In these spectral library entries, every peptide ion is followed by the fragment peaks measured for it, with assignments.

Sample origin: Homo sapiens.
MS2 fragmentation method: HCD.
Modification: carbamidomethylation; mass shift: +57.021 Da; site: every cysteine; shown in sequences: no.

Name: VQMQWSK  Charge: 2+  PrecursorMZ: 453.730
110.07	1	?
117.10	33	?
120.08	6	?
129.10	20	y1-H2O
129.11	1	?
130.07	4	?
130.09	10	y1-NH3
136.08	4	?
147.11	16	y1
149.08	3	?
152.07	5	?
155.08	3	?
155.12	1	?
159.09	8	W immonium
167.08	8	?
173.09	1	?
175.12	4	?
183.08	2	?
185.17	1	?
186.09	3	?
194.08	20	?
199.11	1	?
200.14	1	a2
201.09	1	?
211.11	37	b2-NH3
214.10	1	?
215.09	2	?
215.14	4	?
216.13	6	y2-H2O
226.12	1	?
228.14	34	b2
232.11	1	QM-CO internal
233.17	2	?
234.12	1	?
234.15	22	y2
242.10	4	?
243.08	8	?
243.13	3	?
246.18	2	?
257.09	1	?
260.11	36	QM internal
268.17	3	?
269.14	1	?
274.12	3	WS internal
278.11	1	?
287.15	2	QW-CO internal
297.14	3	?
298.12	1	?
315.15	3	QW internal
349.15	4	?
359.18	2	b3
370.15	4	?
371.14	15	?
375.20	1	?
388.17	3	QMQ internal
395.19	33	y6-H2O^2+
402.17	1	?
402.22	5	y3-H2O
403.20	3	y3-NH3
420.23	53	y3
436.21	1	?
446.19	12	MQW internal
446.87	1	?
513.25	1	?
515.21	3	?
523.29	3	?
529.23	2	?
530.28	10	y4-H2O
531.26	20	y4-NH3
533.22	6	MQWS internal
548.29	10	y4
556.24	1	?
557.23	4	?
557.31	1	?
563.30	1	?
574.33	1	?
594.33	11	?
625.26	1	?
644.29	5	?
661.31	4	y5-H2O
662.38	1	?
679.33	100	y5
707.41	2	?
789.37	6	y6-H2O
790.36	34	y6-NH3
807.38	10	y6
P(correct): 99%

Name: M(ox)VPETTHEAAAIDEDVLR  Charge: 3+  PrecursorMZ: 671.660
110.07	8	H immonium
110.10	10	?
120.08	1	?
127.09	12	?
129.10	5	?
130.03	6	?
136.08	6	?
138.09	8	?
141.10	2	?
148.04	2	?
155.12	47	?
162.10	1	?
169.10	1	?
174.10	2	?
175.12	12	y1
190.10	1	?
199.11	4	PE-CO internal
219.12	100	a2
227.10	7	PE internal
239.11	2	TH internal
247.11	14	b2
249.10	2	HE-H2O internal
267.11	2	HE internal
271.18	1	y2-NH3
273.13	1	?
288.20	3	y2
301.13	1	?
310.14	1	?
328.15	4	PET internal
337.86	1	?
340.16	1	TTH internal
360.49	1	?
368.16	1	THE internal
383.20	1	?
387.27	16	y3
411.19	1	?
439.20	2	?
451.19	1	?
502.30	6	y4
538.26	2	?
548.25	2	?
549.24	1	?
549.33	2	?
566.26	5	PETTH internal
631.34	17	y5
678.36	2	?
695.31	6	PETTHE internal
746.37	16	y6
750.36	1	?
766.34	7	?
792.50	2	?
804.37	2	?
837.39	4	?
859.45	6	y7
880.41	2	?
884.44	5	?
908.42	2	?
913.42	4	?
930.48	8	y8
1001.53	12	y9
1041.98	2	?
1072.56	14	y10
1201.60	9	y11
1338.67	5	y12
1736.00	1	?
1999.76	2	?
P(correct): 99%

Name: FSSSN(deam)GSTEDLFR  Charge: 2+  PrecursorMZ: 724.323
110.07	1	?
116.07	1	?
120.08	100	F immonium
129.07	3	?
129.10	2	?
134.10	1	?
136.08	3	?
145.06	3	GS internal
147.08	11	SS-CO internal
157.06	8	SS-H2O internal
158.09	2	y1-NH3
159.09	3	?
162.09	17	?
165.10	1	?
173.06	2	N(deam)G internal
175.07	11	SS internal
175.08	1	?
175.12	20	y1
181.06	1	?
189.10	7	?
201.12	2	?
203.07	2	SN(deam) internal
207.11	47	a2
216.10	2	?
217.08	2	?
217.10	31	b2-H2O
226.08	2	?
228.10	2	?
235.11	32	b2
242.08	2	SN(deam)G-H2O internal
244.09	6	?
259.11	2	?
260.09	6	SN(deam)G internal
272.09	2	?
276.13	1	?
277.12	3	?
283.11	1	?
286.12	7	?
301.12	1	?
304.13	25	b3-H2O
305.16	2	y2-NH3
311.10	3	?
322.19	17	y2
329.11	3	?
337.02	2	?
346.13	2	?
347.12	2	SSN(deam)G internal
363.17	1	?
364.15	3	?
373.15	3	?
377.20	2	?
380.12	2	?
381.10	2	?
385.19	1	?
391.16	6	b4-H2O
398.13	2	?
416.14	2	?
435.27	32	y3
502.23	5	?
506.18	2	?
509.99	10	?
511.23	6	y9-H2O^2+
520.24	6	y9^2+
536.74	3	?
550.30	27	y4
554.75	4	y10-H2O^2+
563.76	14	y10^2+
580.76	2	?
589.26	8	?
598.26	13	y11-H2O^2+
607.27	2	y11^2+
638.78	2	?
640.33	2	?
641.78	2	y12-H2O^2+
648.30	2	?
679.34	27	y5
780.39	38	y6
831.40	5	?
867.42	39	y7
880.44	5	?
906.43	6	y8-H2O
924.44	66	y8
936.44	2	?
993.47	3	?
1021.47	10	y9-H2O
1022.45	8	y9-NH3
1039.47	87	y9
1108.48	9	?
1126.50	49	y10
1178.49	2	?
1195.53	14	y11-H2O
1213.54	41	y11
1246.08	2	?
1282.55	6	y12-H2O
1300.56	16	y12
P(correct): 99%